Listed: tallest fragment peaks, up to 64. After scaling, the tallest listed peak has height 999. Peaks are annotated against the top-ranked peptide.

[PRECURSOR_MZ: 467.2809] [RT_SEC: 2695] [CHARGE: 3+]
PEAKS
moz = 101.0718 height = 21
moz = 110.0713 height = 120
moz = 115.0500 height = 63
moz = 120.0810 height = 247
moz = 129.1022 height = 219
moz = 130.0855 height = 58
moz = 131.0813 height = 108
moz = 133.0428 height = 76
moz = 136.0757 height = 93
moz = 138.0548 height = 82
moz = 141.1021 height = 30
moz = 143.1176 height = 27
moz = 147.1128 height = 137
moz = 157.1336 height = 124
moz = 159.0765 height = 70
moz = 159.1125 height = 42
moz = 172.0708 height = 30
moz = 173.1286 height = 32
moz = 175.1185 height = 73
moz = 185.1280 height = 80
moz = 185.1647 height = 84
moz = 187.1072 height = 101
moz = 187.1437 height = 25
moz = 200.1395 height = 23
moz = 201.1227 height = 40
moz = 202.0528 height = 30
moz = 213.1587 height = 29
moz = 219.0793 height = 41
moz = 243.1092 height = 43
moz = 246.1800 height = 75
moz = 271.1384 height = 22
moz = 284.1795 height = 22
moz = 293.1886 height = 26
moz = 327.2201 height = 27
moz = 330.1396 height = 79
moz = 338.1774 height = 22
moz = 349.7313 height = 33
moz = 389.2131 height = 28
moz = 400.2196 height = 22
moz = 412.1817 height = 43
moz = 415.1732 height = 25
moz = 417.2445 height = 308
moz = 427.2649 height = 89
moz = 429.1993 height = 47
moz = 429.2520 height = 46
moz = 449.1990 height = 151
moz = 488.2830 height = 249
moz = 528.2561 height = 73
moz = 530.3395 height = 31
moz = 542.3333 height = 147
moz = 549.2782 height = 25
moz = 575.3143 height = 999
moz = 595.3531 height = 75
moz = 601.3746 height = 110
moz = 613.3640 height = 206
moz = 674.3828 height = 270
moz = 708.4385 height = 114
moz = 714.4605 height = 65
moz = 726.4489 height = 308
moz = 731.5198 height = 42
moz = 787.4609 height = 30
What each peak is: {"y1": 147.1128, "y2": 246.1800, "y4": 417.2445, "y5": 488.2830, "y6": 575.3143, "y7": 674.3828, "y8": 787.4609, "b2": 185.1280, "b3": 427.2649, "b5": 613.3640, "b6": 726.4489, "y1-H2O": 129.1022, "y1-NH3": 130.0855, "y4-NH3": 400.2196, "b5-H2O": 595.3531, "b6-H2O": 708.4385, "a2": 157.1336, "SA-CO internal": 131.0813, "SA internal": 159.0765, "SV-CO internal": 159.1125, "GN internal": 172.0708, "VL-CO internal": 185.1647, "SV internal": 187.1072, "VL internal": 213.1587, "AGN internal": 243.1092, "GNV internal": 271.1384, "SAGN internal": 330.1396}
Candidate peptides:
1) ALK(gg)SVLVSAGNVK [almost certain]
Chemical formula: C61H110N18O19 | Calculated mass: 1398.8195 Da | Error: +1.0 ppm | Intensity explained: 67% | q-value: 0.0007 | Taxon: Mus musculus

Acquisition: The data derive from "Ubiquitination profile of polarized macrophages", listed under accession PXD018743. In terms of species, the sample is from Mus musculus. The study profiles protein ubiquitination in mouse macrophages polarized by different stimuli. Macrophages treated with PBS (control), LPS (pro-inflammatory) or IL-4 (alternative stimulation) were subjected to ubiquitin-remnant (K-ε-GG) peptide enrichment and label-free LC-MS/MS, one run per condition. The sample: material: macrophages; treatment: lipopolysaccharide; extract: K-ε-GG ubiquitin remnant peptide enrichment. Protease for the digest: trypsin. Tandem mass spectra were obtained on Q Exactive by means of HCD fragmentation.